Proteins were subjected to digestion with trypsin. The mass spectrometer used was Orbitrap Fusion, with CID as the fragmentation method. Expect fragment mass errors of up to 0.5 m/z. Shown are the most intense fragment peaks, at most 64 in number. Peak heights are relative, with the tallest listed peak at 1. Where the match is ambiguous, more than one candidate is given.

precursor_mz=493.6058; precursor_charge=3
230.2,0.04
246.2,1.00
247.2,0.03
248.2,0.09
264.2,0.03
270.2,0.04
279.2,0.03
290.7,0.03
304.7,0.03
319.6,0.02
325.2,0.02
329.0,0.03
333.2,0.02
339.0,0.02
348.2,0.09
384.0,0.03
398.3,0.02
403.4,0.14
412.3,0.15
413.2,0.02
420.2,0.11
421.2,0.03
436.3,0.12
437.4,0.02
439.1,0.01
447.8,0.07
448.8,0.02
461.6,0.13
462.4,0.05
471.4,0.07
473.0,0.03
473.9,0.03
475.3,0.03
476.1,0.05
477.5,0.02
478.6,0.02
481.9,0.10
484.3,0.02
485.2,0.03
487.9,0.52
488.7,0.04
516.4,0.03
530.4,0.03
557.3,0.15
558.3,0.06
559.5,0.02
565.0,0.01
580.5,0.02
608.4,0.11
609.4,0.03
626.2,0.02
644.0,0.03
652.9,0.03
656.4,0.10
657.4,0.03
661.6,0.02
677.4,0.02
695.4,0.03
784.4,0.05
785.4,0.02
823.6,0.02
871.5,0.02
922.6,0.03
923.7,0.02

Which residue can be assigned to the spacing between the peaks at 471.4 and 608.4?
A difference of 137.0 is observed; it matches histidine (H), residue mass 137.1.

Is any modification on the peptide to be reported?
Yes. On the peptide: a TMT 6/10/11-plex tag on the N-terminus.

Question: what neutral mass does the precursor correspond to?
1477.796 Da, the result of (m/z minus 1.00728) times 3.

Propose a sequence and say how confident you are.
[+229.1629]-LQHSQVHSSAR (0.99)

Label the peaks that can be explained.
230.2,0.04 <n/a>
246.2,1.00 <y2>
247.2,0.03 <n/a>
248.2,0.09 <n/a>
264.2,0.03 <n/a>
270.2,0.04 <n/a>
279.2,0.03 <y5^2>
290.7,0.03 <n/a>
304.7,0.03 <b3^2>
319.6,0.02 <n/a>
325.2,0.02 <n/a>
329.0,0.03 <y6^2>
333.2,0.02 <n/a>
339.0,0.02 <n/a>
348.2,0.09 <n/a>
384.0,0.03 <n/a>
398.3,0.02 <n/a>
403.4,0.14 <b5-H2O^2>
412.3,0.15 <b5^2>
413.2,0.02 <n/a>
420.2,0.11 <y4>
421.2,0.03 <y4 13C>
436.3,0.12 <y8^2>
437.4,0.02 <n/a>
439.1,0.01 <n/a>
447.8,0.07 <n/a>
448.8,0.02 <n/a>
461.6,0.13 <b6^2>
462.4,0.05 <n/a>
471.4,0.07 <b2>
473.0,0.03 <n/a>
473.9,0.03 <n/a>
475.3,0.03 <n/a>
476.1,0.05 <n/a>
477.5,0.02 <n/a>
478.6,0.02 <n/a>
481.9,0.10 <n/a>
484.3,0.02 <n/a>
485.2,0.03 <n/a>
487.9,0.52 <prec-H2O^3>
488.7,0.04 <n/a>
516.4,0.03 <n/a>
530.4,0.03 <b7^2>
557.3,0.15 <y5>
558.3,0.06 <y5 13C>
559.5,0.02 <n/a>
565.0,0.01 <n/a>
580.5,0.02 <n/a>
608.4,0.11 <b3>
609.4,0.03 <b3 13C>
626.2,0.02 <n/a>
644.0,0.03 <n/a>
652.9,0.03 <b10^2>
656.4,0.10 <y6>
657.4,0.03 <y6 13C>
661.6,0.02 <n/a>
677.4,0.02 <n/a>
695.4,0.03 <b4>
784.4,0.05 <y7>
785.4,0.02 <y7 13C>
823.6,0.02 <n/a>
871.5,0.02 <y8>
922.6,0.03 <b6>
923.7,0.02 <b6 13C>

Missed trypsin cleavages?
None present.

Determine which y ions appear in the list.
y2, y4, y5, y6, y7 and y8.